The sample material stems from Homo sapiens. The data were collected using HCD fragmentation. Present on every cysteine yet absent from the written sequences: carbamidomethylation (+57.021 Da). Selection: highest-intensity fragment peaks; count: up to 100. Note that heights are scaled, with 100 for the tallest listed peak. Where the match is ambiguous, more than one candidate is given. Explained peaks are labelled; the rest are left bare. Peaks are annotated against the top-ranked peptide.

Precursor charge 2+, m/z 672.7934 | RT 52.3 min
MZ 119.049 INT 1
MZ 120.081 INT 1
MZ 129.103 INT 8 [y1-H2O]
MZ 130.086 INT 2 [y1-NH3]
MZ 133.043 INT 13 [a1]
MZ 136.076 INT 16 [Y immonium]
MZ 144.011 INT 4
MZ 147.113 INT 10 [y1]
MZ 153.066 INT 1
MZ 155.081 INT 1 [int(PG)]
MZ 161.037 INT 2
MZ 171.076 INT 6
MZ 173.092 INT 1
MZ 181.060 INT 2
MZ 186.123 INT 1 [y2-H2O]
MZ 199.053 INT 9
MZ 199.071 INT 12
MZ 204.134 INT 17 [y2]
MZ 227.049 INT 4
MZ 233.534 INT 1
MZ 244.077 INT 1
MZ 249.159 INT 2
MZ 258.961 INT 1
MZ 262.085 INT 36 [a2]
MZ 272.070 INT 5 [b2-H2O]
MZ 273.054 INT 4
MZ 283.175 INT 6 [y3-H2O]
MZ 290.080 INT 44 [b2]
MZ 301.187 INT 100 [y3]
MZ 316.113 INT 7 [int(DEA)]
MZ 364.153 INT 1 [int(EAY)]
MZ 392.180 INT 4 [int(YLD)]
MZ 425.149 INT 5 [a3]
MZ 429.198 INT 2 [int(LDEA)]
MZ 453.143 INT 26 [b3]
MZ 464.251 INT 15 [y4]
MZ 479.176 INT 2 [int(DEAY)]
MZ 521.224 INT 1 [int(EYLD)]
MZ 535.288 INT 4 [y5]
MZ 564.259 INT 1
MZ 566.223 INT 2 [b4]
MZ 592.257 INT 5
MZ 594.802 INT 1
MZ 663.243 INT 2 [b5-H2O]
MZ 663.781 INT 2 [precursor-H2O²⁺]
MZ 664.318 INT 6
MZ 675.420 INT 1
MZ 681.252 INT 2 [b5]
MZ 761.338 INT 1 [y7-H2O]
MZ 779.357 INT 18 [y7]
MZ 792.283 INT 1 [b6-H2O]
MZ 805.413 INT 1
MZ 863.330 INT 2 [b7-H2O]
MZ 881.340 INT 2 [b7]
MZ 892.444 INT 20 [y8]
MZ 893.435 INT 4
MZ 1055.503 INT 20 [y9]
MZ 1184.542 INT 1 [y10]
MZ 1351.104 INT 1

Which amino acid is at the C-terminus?
Lysine (K)

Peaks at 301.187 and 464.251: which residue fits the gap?
Taking the difference yields 163.064, in agreement with tyrosine (Y), residue mass 163.063.

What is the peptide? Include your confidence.
1. CEYLDEAYPGK (0.99)

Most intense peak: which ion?
Ion y3 is the peak at m/z 301.187: the last 3 residues (PGK), charge 1+.